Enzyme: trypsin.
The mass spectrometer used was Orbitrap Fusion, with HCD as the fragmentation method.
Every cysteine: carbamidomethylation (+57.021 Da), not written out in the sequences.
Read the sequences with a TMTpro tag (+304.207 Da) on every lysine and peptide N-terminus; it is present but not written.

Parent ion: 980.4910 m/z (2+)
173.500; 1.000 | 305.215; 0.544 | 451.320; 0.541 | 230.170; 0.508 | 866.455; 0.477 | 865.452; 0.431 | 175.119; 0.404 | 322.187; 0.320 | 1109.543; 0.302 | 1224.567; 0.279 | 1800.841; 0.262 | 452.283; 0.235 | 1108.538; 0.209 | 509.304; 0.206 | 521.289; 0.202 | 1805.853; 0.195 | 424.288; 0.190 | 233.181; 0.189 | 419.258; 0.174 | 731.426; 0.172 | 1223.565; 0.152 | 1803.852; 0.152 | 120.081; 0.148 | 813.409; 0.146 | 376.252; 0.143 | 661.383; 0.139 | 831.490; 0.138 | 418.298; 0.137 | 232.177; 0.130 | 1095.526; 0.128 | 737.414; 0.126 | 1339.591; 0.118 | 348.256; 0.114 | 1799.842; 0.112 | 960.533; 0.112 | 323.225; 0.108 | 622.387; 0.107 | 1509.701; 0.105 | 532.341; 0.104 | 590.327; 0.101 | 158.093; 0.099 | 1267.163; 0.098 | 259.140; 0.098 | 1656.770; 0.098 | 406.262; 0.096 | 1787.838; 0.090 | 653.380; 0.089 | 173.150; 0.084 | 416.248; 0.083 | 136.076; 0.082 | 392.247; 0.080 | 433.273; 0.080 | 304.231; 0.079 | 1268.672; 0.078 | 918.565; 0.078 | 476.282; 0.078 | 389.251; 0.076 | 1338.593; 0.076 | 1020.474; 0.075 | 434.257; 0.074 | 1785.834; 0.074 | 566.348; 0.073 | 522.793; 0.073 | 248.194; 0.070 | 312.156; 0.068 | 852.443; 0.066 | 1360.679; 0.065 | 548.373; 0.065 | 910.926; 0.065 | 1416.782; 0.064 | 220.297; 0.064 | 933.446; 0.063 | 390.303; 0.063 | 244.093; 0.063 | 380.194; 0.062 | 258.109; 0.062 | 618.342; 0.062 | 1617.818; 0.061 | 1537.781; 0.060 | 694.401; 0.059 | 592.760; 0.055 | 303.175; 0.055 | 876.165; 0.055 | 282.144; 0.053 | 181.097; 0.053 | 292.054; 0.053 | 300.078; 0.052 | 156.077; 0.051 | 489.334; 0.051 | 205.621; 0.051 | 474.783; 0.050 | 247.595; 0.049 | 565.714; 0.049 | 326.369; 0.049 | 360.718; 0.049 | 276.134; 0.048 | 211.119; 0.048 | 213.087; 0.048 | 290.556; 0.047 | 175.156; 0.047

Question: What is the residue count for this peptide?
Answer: 14 residues long.

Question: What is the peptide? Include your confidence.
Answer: FGIDDQDFQNSLTR
Chance of being right: 99%

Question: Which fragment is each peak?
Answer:
mz,ion
175.119,y(1)+
389.251,y(3)+
476.282,y(4)+
590.327,y(5)+
865.452,y(7)+
1108.538,y(9)+
1223.565,y(10)+
1338.593,y(11)+
452.283,b(1)+
509.304,b(2)+
622.387,b(3)+
737.414,b(4)+
852.443,b(5)+
1095.526,b(7)+
158.093,y(1)-NH3+
259.140,y(2)-NH3+
424.288,a(1)+
120.081,immonium F
305.215,whole tag
866.455,y(7)+ isotope
1339.591,y(11)+ isotope